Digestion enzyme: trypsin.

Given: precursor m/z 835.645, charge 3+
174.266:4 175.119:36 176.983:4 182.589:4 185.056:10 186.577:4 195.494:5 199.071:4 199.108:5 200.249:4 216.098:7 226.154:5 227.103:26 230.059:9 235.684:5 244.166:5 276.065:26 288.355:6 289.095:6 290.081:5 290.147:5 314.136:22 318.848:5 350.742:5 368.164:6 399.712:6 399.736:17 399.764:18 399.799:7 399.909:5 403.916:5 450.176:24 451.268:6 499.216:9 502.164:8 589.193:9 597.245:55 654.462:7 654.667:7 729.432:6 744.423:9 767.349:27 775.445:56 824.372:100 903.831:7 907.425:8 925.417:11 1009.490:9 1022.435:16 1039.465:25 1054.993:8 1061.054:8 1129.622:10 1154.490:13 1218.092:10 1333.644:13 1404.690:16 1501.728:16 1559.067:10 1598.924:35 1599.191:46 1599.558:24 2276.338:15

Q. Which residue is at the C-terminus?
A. R (arginine).

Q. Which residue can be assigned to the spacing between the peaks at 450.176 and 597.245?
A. The residue matching the gap of 147.069 is phenylalanine (F), residue mass 147.068.

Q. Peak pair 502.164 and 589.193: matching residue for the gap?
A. The gap equals 87.029 and corresponds to serine (S), which has a residue mass of 87.032.

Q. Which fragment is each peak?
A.
175.119	y1+ +R
290.147	y2+ +D
450.176	y3+ +C[Carbamidomethyl]
597.245	y4+ +F
767.349	y6+ +GL
824.372	y7+ +G
925.417	y8+ +T
1039.465	y9+ +N
1154.490	y10+ +D
276.065	b2+ +C[Carbamidomethyl]D
502.164	b4+ +PE
589.193	b5+ +S
1022.435	y9-NH3+
199.108	int. PE-CO
216.098	int. NT
227.103	int. PE
289.095	int. QC[Carbamidomethyl]
290.081	int. C[Carbamidomethyl]E
314.136	int. PES
499.216	int. PESGQ

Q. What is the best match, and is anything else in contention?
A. C[Carbamidomethyl]DPESGQC[Carbamidomethyl]EC[Carbamidomethyl]QDNTGGLFC[Carbamidomethyl]DR
Estimated probability: 99%
Runners-up: n/a

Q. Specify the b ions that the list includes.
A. b2, b4 and b5.